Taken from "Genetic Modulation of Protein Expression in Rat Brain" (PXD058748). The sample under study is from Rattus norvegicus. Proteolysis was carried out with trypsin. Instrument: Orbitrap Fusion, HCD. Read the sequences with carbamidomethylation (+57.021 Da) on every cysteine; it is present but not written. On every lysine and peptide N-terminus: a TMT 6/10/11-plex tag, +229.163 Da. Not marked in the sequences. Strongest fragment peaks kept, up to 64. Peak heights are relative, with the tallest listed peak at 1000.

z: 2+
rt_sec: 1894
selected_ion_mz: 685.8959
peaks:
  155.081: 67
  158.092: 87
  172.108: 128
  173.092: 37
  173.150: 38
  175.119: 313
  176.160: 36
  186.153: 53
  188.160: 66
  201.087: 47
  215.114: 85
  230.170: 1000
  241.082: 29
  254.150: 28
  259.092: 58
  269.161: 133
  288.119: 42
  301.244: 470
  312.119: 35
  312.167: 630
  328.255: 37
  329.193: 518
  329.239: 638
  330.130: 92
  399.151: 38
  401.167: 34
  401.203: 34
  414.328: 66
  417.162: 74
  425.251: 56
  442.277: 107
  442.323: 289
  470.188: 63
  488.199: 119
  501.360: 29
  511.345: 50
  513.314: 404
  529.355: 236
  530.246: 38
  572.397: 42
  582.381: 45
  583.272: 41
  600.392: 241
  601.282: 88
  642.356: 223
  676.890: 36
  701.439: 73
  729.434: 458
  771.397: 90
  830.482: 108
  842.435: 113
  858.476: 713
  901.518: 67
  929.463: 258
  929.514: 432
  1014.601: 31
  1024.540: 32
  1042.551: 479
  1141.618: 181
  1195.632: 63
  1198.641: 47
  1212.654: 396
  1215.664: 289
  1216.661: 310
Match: VISAEEALPGR - secure, 99%
Modified residues: only the fixed ones | Calculated monoisotopic mass: 1369.7768 Da | Error: +0.3 ppm | Backbone bonds with an ion: 9 of 10 | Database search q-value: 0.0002 | Protein: Mitochondrial peptide methionine sulfoxide reductase (Msra, Q923M1) | Location: 28-38 | Protein's organism: Rattus norvegicus | Order not fixed by the main ion series: P9-G10
Annotation: whole tag at 230.170, b6 at 858.476, b1 at 329.239, y3-NH3 at 312.167, y3 at 329.193, y10 at 1042.551, a1 at 301.244, b5 at 729.434, b7 at 929.514, y5 at 513.314, y1 at 175.119, b2 at 442.323, y9 at 929.463, b4 at 600.392, b3 at 529.355, y6 at 642.356, y8 at 842.435, a6 at 830.482, y4 at 442.277, AEE internal at 330.130, y7 at 771.397, y1-NH3 at 158.092, y2-NH3 at 215.114, SAEE internal at 417.162, a5 at 701.439, a7 at 901.518, PG internal at 155.081, a2 at 414.328, EE internal at 259.092, y4-NH3 at 425.251, b3-H2O at 511.345, AE internal at 201.087, b4-H2O at 582.381, a4 at 572.397, SAE internal at 288.119, AE-CO internal at 173.092, p-H2O 2+ at 676.890, AEE-H2O internal at 312.119, AEEA internal at 401.167, ISAE internal at 401.203, y10-H2O at 1024.540, a3 at 501.360, EE-H2O internal at 241.082